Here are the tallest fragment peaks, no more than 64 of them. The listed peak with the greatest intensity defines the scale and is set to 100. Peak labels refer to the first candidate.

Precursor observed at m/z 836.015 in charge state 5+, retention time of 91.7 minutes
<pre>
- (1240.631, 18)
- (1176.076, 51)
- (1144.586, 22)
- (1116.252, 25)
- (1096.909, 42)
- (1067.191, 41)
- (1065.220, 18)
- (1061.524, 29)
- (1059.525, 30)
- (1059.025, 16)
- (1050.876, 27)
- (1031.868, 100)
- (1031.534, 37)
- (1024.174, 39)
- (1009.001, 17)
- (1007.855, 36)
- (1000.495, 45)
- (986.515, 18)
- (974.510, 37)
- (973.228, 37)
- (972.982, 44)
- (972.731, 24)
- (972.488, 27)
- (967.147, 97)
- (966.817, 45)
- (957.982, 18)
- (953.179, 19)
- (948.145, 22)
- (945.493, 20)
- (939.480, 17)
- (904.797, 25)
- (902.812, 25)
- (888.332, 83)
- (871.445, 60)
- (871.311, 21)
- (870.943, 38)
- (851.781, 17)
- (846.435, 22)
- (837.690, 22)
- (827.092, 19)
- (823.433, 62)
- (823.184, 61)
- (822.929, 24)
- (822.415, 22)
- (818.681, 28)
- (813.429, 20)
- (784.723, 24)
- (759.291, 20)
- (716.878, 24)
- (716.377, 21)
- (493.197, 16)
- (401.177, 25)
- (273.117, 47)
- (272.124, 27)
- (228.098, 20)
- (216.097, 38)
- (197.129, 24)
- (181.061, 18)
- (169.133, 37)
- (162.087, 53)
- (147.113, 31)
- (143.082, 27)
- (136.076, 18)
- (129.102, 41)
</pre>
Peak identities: 129.102 = y1-H2O, 136.076 = imm. Y, 147.113 = y1, 272.124 = internal-SSP, 273.117 = b2, 401.177 = b3, 716.377 = y11++, 716.878 = y11++ M+1, 759.291 = b6, 822.415 = y13++, 827.092 = y21+++, 870.943 = y14++, 871.311 = b7-NH3, 871.445 = y14++ M+1, 888.332 = b7, 957.982 = y16++, 1007.855 = y26+++, 1031.534 = y27+++, 1031.868 = y27+++ M+1, 1059.025 = y18++, 1059.525 = y18++ M+1, 1096.909 = y29+++, 1176.076 = y20++
Peptide: (cam)-SQQNDEEPVATSQLLKPHTTSSPPDM(ox)SPFFLRQYVK
Probability correct: 30%
Other possibilities: none in contention
Precursor neutral mass: 4175.039 Da

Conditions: Protein cleavage by trypsin. The mass spectrometer used was Orbitrap Exploris 480, with HCD as the fragmentation method.